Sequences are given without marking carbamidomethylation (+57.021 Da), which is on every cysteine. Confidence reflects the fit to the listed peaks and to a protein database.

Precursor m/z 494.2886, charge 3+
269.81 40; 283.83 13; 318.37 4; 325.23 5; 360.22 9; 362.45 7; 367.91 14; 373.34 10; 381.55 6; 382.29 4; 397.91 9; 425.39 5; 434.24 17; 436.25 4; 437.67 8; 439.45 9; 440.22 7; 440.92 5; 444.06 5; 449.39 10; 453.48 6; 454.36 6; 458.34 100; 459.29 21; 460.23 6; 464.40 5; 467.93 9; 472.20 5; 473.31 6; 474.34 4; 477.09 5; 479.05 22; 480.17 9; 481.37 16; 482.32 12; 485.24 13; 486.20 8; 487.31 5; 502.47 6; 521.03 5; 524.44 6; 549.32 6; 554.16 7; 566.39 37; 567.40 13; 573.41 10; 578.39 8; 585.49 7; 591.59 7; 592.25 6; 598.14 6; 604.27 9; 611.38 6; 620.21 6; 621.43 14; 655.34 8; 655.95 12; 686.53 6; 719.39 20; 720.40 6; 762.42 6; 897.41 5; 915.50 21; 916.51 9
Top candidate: IKNPIPVDGICVR (confidence 99%)
Modified residues: only the fixed ones
Mass error: +14.0 ppm
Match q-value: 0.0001
Neutral mass: 1479.844 Da
Order not shown by the fragments: I1-I5, P6-V7, C11-R13
Annotation:
269.81 40 (n/a); 283.83 13 (b5++); 318.37 4 (n/a); 325.23 5 (n/a); 360.22 9 (y6++); 362.45 7 (n/a); 367.91 14 (n/a); 373.34 10 (n/a); 381.55 6 (n/a); 382.29 4 (n/a); 397.91 9 (n/a); 425.39 5 (n/a); 434.24 17 (y3); 436.25 4 (b4-NH3); 437.67 8 (n/a); 439.45 9 (b8++); 440.22 7 (n/a); 440.92 5 (n/a); 444.06 5 (n/a); 449.39 10 (y8-H2O++); 453.48 6 (n/a); 454.36 6 (n/a); 458.34 100 (y8++); 459.29 21 (n/a); 460.23 6 (n/a); 464.40 5 (n/a); 467.93 9 (b9++); 472.20 5 (n/a); 473.31 6 (n/a); 474.34 4 (n/a); 477.09 5 (n/a); 479.05 22 (n/a); 480.17 9 (n/a); 481.37 16 (n/a); 482.32 12 (n/a); 485.24 13 (n/a); 486.20 8 (n/a); 487.31 5 (n/a); 502.47 6 (n/a); 521.03 5 (n/a); 524.44 6 (b10++); 549.32 6 (b5-NH3); 554.16 7 (n/a); 566.39 37 (b5); 567.40 13 (b5 isotope); 573.41 10 (n/a); 578.39 8 (n/a); 585.49 7 (n/a); 591.59 7 (n/a); 592.25 6 (n/a); 598.14 6 (n/a); 604.27 9 (y5 or b11++); 611.38 6 (n/a); 620.21 6 (n/a); 621.43 14 (n/a); 655.34 8 (n/a); 655.95 12 (n/a); 686.53 6 (n/a); 719.39 20 (y6); 720.40 6 (y6 isotope); 762.42 6 (b7); 897.41 5 (n/a); 915.50 21 (y8); 916.51 9 (y8 isotope)

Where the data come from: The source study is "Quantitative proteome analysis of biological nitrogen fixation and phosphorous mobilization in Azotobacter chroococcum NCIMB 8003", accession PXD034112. Cells washed in phosphate buffer, sonicated, proteins precipitated with 2D Clean-Up kit, resuspended in urea buffer; label-free LC-MS/MS on Orbitrap Fusion. Enzyme: trypsin. Fragmentation by CID; spectra measured on Orbitrap Fusion. The fragment scans are low resolution (about ±0.5 m/z).